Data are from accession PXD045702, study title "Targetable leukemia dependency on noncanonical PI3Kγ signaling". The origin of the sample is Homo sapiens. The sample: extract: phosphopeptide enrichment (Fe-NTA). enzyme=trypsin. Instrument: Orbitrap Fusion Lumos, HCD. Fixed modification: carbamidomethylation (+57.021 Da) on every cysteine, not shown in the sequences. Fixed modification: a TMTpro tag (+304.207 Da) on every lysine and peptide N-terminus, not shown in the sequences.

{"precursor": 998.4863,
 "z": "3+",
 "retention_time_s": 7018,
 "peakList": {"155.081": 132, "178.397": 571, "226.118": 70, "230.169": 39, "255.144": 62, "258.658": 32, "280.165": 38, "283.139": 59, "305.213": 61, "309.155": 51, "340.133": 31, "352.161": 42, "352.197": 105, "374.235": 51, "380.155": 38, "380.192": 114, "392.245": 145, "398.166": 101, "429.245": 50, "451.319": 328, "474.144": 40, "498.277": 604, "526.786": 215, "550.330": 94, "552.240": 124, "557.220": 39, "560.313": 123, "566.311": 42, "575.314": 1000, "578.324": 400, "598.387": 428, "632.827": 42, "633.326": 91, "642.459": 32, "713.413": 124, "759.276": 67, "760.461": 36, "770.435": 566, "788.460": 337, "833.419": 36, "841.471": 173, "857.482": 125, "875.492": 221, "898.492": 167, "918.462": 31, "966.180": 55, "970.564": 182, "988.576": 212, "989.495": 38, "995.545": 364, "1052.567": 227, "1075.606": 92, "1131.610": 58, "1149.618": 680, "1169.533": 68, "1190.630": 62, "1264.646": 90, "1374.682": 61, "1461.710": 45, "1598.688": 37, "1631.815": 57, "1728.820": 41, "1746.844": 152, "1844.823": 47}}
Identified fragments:
y1 +K: 451.319
y2 +F: 598.387
y3 +D: 713.413
y4 +G: 770.435
y5 +A: 841.471
y6 +G: 898.492
y7 +P: 995.545
y7 2+: 498.277
y8 +G: 1052.567
y8 2+: 526.786
y9 +P: 1149.618
y9 2+: 575.314
y10 +D: 1264.646
y10 2+: 632.827
b1 +S: 392.245
b2 +W: 578.324
b4 +PL: 788.460
b5 +S: 875.492
b6 +I: 988.576
b7 +S: 1075.606
b8 +D: 1190.630
b14: 1844.823
y9-H2O: 1131.610
y9-H2O 2+: 566.311
b2-H2O: 560.313
b5-H2O: 857.482
b6-H2O: 970.564
b10-H3PO4: 1374.682
b11-H3PO4: 1461.710
b12-H2O: 1598.688
b13-H3PO4: 1631.815
b14-H3PO4: 1746.844
a2: 550.330
a4: 760.461
internal-PG: 155.081
internal-PGA: 226.118
internal-GPGA: 283.139
internal-PGPG: 309.155
internal-PGPGA: 380.192
internal-PGAGD: 398.166
whole tag: 305.213
Call: SWPLSISDS(+79.97)DSGLDPGPGAGDFK
Posterior probability: 0.85
Other candidates: SWPLSISDSDS(+79.97)GLDPGPGAGDFK [0.15]
Modifications: phosphorylation on S9 | Theoretical neutral mass: 2992.4352 Da | Explained intensity: 83% | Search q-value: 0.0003 | Protein's organism: Homo sapiens | Observed mass: 2992.437 Da